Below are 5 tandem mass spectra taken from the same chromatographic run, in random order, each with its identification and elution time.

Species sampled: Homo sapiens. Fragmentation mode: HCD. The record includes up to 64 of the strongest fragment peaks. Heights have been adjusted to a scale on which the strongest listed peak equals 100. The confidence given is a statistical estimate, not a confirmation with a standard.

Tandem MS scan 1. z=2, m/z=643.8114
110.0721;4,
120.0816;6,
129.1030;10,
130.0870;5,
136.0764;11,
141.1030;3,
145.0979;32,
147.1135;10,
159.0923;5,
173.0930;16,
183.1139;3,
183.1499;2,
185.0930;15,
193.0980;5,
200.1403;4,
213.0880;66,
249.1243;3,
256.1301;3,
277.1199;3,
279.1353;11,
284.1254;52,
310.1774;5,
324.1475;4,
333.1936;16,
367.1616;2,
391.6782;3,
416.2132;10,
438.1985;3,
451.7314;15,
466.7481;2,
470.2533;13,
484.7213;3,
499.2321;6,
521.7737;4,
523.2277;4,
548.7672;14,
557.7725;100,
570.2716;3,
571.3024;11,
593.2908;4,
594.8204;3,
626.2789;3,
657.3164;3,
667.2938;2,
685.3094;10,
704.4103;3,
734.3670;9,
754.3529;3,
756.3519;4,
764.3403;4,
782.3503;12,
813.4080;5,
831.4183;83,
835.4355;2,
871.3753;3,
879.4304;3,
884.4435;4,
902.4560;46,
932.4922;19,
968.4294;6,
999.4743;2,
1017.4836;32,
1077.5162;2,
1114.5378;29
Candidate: TAPDAPYTHWK, probability 0.99
Peaks accounted for: Imm-H (110.0721), y1-18 (129.1030), y1-17 (130.0870), Imm-Y (136.0764), a2 (145.0979), y1 (147.1135), Imm-W (159.0923), b2 (173.0930), int. PD-28 (185.0930), int. PD (213.0880), int. APD (284.1254), int. HW (324.1475), y2 (333.1936), b4-18 (367.1616), y6(2+) (416.2132), b5-18 (438.1985), y7(2+) (451.7314), y3 (470.2533), int. PYTH (499.2321), y9-18(2+) (548.7672), y9(2+) (557.7725), y4 (571.3024), y10(2+) (593.2908), int. PYTHW (685.3094), y5 (734.3670), y6-18 (813.4080), y6 (831.4183), y7-18 (884.4435), y7 (902.4560), y8-18 (999.4743), y8 (1017.4836), y9 (1114.5378)
tR = 37.1 min

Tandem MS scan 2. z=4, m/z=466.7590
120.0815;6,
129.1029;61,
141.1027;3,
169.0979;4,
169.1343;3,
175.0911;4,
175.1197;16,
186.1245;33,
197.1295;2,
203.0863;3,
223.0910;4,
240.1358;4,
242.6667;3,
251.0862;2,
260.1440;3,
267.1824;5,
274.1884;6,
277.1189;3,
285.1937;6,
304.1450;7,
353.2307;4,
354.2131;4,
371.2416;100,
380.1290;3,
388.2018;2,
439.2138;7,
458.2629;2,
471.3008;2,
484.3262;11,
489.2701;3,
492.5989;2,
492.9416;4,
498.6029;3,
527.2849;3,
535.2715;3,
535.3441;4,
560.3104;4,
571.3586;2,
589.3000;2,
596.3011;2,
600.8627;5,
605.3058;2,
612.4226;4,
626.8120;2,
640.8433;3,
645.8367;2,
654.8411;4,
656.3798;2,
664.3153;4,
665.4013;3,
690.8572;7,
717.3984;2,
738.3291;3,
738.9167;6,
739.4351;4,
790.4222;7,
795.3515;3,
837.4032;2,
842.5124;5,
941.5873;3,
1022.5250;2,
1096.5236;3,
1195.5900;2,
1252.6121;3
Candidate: KVC(+57.02)FEMKVTEKIPVR, probability 0.99
Peaks accounted for: Imm-F (120.0815), int. PV-28 (169.1343), y1 (175.1197), y3(2+) (186.1245), int. PV (197.1295), y4(2+) (242.6667), int. MK (260.1440), y2 (274.1884), int. FE (277.1189), y3-18 (353.2307), y3-17 (354.2131), y3 (371.2416), b3 (388.2018), int. KVTE (458.2629), y4 (484.3262), b12(3+) (498.6029), b4 (535.2715), y9(2+) (535.3441), y10(2+) (600.8627), y5 (612.4226), b10(2+) (626.8120), y11-18(2+) (656.3798), b5 (664.3153), b11(2+) (690.8572), y12(2+) (738.9167), b6 (795.3515), y7 (842.5124), y8 (941.5873), b8 (1022.5250), b10 (1252.6121)
tR = 37.1 min

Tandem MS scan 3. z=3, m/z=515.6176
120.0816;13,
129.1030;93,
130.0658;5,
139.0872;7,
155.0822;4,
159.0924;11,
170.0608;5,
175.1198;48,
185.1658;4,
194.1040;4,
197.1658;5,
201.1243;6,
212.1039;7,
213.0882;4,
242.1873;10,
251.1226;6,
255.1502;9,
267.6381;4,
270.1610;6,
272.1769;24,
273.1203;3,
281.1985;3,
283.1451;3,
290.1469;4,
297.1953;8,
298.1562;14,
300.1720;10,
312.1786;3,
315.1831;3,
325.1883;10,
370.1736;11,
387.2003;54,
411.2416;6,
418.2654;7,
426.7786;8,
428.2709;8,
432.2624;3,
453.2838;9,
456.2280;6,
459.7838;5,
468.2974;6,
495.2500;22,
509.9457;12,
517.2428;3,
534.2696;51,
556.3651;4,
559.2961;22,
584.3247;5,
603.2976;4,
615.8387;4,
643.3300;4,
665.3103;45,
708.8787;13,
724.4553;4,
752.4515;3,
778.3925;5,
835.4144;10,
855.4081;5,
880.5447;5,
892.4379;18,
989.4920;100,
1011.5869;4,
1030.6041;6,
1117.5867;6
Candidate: KWLKPGGLMFPDR, probability 0.99
Peaks accounted for: Imm-F (120.0816), int. PG (155.0822), Imm-W (159.0924), y1 (175.1198), y3(2+) (194.1040), int. PGG (212.1039), int. PD (213.0882), int. LK (242.1873), y4(2+) (267.6381), int. WL-28 (272.1769), y2-17 (273.1203), y2 (290.1469), b2-17 (298.1562), int. WL (300.1720), b2 (315.1831), int. PGGL (325.1883), y3-17 (370.1736), y3 (387.2003), b3-17 (411.2416), b3 (428.2709), b8-17(2+) (432.2624), int. PGGLM (456.2280), y9(2+) (495.2500), precursor-17(3+) (509.9457), y4-17 (517.2428), y4 (534.2696), b4 (556.3651), y10(2+) (559.2961), int. PGGLMF (603.2976), y11(2+) (615.8387), y5 (665.3103), y12(2+) (708.8787), y6 (778.3925), y7 (835.4144), b8 (880.5447), y8 (892.4379), y9 (989.4920), b9 (1011.5869), y10 (1117.5867)
tR = 38.3 min

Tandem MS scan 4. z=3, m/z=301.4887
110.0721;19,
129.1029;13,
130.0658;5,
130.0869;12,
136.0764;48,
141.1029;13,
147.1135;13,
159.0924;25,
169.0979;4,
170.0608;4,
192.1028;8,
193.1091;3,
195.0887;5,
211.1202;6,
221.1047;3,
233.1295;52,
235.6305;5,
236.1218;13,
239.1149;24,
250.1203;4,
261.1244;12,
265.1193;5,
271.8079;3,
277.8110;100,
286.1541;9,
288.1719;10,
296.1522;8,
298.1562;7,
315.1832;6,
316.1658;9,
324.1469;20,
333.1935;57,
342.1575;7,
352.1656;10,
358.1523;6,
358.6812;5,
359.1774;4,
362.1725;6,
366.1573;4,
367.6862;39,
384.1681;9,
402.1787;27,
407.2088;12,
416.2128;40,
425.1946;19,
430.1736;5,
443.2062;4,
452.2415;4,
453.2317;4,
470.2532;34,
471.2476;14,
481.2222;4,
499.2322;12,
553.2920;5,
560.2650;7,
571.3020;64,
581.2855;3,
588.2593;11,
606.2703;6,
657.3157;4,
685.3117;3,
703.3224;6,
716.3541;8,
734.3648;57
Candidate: APYTHWK, probability 0.99
Peaks accounted for: Imm-H (110.0721), y1-18 (129.1029), y1-17 (130.0869), Imm-Y (136.0764), a2 (141.1029), y1 (147.1135), Imm-W (159.0924), b2 (169.0979), int. TH-28 (211.1202), int. TH-18 (221.1047), int. PY-28 (233.1295), y3(2+) (235.6305), int. TH (239.1149), int. PY (261.1244), int. YT (265.1193), y6(3+) (277.8110), y4(2+) (286.1541), int. HW-28 (296.1522), y2-18 (315.1832), y2-17 (316.1658), int. HW (324.1469), y2 (333.1935), y5-18(2+) (358.6812), int. PYT (362.1725), y5(2+) (367.6862), int. YTH-18 (384.1681), int. YTH (402.1787), y6-18(2+) (407.2088), y6(2+) (416.2128), int. THW (425.1946), y3-18 (452.2415), y3 (470.2532), int. PYTH (499.2322), y4-18 (553.2920), y4 (571.3020), int. YTHW (588.2593), int. PYTHW (685.3117), y5-18 (716.3541), y5 (734.3648)
tR = 28.8 min

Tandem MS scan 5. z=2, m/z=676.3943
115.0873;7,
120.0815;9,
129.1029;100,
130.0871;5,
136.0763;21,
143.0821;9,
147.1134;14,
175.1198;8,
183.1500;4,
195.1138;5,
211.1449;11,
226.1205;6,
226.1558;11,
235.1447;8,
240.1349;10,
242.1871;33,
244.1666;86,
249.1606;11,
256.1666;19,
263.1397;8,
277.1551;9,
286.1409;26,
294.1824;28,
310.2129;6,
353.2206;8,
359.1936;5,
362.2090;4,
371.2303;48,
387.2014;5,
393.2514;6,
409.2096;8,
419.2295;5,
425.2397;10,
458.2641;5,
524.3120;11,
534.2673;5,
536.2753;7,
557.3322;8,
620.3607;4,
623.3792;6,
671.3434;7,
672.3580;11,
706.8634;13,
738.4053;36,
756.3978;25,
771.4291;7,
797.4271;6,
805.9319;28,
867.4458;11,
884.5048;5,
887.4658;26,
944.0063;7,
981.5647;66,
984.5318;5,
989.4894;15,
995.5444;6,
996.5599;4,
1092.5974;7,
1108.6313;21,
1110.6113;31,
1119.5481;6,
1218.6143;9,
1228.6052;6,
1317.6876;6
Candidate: IKEPLVDVVDPK, probability 0.99
Peaks accounted for: y1-18 (129.1029), y1-17 (130.0871), y1 (147.1134), y2-18 (226.1558), b2 (242.1871), y2 (244.1666), int. PLV (310.2129), b3-18 (353.2206), y3 (359.1936), b3 (371.2303), int. PLVD (425.2397), y4 (458.2641), int. PLVDV (524.3120), y5 (557.3322), int. PLVDVV (623.3792), y6 (672.3580), y7 (771.4291), y8 (884.5048), y9 (981.5647), y10-18 (1092.5974), b10 (1108.6313), y10 (1110.6113)
Likely interfering peptide: AALYVVAIEDRQYKDFK, 3+, precursor 677.03. Ions: b2 (143.0821), b3 (256.1666), y2 (294.1824), y3 (409.2096), b4 (419.2295), y7 (984.5318), y9 (1228.6052)
tR = 41.3 min